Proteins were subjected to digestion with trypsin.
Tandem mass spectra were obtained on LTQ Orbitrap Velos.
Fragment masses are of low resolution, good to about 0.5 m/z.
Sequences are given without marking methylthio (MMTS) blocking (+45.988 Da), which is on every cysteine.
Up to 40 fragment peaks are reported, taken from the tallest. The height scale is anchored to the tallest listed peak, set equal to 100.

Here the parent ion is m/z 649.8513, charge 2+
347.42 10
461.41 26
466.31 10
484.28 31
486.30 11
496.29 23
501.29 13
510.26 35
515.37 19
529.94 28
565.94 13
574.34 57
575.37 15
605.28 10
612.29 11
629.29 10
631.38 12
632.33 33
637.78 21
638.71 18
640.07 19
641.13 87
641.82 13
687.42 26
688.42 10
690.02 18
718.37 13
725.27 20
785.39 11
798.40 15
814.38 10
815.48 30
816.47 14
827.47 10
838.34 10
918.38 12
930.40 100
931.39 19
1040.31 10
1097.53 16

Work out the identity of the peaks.
mz,ion
347.42,y3
461.41,y4
484.28,b4
529.94,y9^2
574.34,y5
575.37,y5 M+1
612.29,b5
641.13,precursor-18^2
687.42,y6
688.42,y6 M+1
725.27,b6
798.40,y7-17
815.48,y7
816.47,y7 M+1
838.34,b7
930.40,y8
931.39,y8 M+1

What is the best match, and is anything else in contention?
(-17.03)-QEKDQILNSLK
Match probability: 99%
Alternatives: none

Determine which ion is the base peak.
m/z 930.40, ion y8, the last 8 residues (DQILNSLK), charge 1+.